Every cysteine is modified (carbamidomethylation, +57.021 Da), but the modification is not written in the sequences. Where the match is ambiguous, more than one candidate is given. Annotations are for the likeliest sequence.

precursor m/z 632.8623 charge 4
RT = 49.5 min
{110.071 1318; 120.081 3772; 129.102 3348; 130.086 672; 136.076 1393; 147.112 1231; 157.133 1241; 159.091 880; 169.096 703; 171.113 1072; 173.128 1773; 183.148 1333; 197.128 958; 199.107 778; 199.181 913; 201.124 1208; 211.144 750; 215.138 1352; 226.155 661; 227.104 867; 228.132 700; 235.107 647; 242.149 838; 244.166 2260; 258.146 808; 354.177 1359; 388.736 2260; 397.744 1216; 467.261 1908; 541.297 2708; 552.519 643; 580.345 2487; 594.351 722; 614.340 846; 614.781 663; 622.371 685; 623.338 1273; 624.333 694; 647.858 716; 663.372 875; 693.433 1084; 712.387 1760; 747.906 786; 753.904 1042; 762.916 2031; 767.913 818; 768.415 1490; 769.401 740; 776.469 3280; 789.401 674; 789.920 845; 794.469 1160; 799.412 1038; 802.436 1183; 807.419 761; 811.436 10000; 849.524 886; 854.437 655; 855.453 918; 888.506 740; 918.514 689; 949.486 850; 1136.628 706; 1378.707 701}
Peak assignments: {"110.071": "immonium H", "129.102": "y_1-H2O", "130.086": "y_1-NH3", "147.112": "y_1", "159.091": "immonium W", "171.113": "internal PT-CO", "183.148": "internal LP-CO", "197.128": "internal IT-H2O", "199.107": "internal PT", "211.144": "internal LP", "215.138": "internal IT", "226.155": "y_2-H2O", "242.149": "internal QL", "244.166": "y_2", "354.177": "b_3", "467.261": "b_4", "541.297": "y_14+++", "580.345": "b_5", "622.371": "y_5", "647.858": "y_11++", "693.433": "b_6", "712.387": "y_12++", "753.904": "y_13-H2O++", "762.916": "y_13++", "776.469": "b_7-H2O", "794.469": "b_7", "802.436": "y_14-H2O++", "811.436": "y_14++", "849.524": "y_7", "918.514": "y_16++"}
Assignment: PQQLLITLPTEASTWVKLQHPK (very high)
Calculated mass: 2527.4162 Da; Measured neutral mass: 2527.420 Da; Stretches of unproven order: P1-Q3, A12-W15, V16-K17, L18-H20

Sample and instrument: Sample details: run type: standard. The fragmentation method was HCD. Material: synthetic peptides.